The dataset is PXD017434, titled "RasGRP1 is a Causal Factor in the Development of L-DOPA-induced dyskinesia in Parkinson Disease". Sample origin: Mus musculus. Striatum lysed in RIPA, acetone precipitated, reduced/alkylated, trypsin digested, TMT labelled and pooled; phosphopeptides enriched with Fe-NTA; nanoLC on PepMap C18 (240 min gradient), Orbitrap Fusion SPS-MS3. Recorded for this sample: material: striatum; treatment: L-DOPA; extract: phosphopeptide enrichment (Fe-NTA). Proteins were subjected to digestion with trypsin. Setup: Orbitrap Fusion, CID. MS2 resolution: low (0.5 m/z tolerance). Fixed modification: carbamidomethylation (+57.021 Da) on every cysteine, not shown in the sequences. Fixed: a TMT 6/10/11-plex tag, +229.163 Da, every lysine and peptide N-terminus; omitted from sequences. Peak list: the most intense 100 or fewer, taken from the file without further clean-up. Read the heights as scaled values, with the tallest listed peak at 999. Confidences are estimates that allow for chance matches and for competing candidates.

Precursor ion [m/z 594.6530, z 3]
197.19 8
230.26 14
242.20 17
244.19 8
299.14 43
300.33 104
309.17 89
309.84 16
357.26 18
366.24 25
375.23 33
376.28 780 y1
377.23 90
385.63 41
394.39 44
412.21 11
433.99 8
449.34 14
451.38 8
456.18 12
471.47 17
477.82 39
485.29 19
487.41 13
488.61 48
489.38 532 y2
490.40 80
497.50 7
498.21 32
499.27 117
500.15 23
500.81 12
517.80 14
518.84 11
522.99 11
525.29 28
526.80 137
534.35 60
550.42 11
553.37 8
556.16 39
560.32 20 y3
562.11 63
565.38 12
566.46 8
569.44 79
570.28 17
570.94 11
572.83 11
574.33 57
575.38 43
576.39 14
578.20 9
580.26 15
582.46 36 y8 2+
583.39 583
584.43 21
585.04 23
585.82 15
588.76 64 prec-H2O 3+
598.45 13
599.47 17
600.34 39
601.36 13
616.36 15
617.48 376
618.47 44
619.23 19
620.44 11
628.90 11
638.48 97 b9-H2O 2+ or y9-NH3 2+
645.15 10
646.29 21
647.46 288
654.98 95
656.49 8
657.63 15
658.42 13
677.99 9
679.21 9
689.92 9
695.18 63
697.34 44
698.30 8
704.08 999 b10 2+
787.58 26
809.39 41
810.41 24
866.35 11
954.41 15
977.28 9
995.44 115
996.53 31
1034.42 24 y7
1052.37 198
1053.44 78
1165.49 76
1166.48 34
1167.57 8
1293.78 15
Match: M[+15.9949]LEEDMEVAIK
Est. probability: 0.95
Mods: oxidation on M1
Calculated monoisotopic mass: 1780.9357 Da
Precursor error: +0.8 ppm
Bond coverage: 5 of 10
From protein: Ras-related protein Rab-23 (Rab23, P35288)
Species: Mus musculus
Neutral mass: 1780.937 Da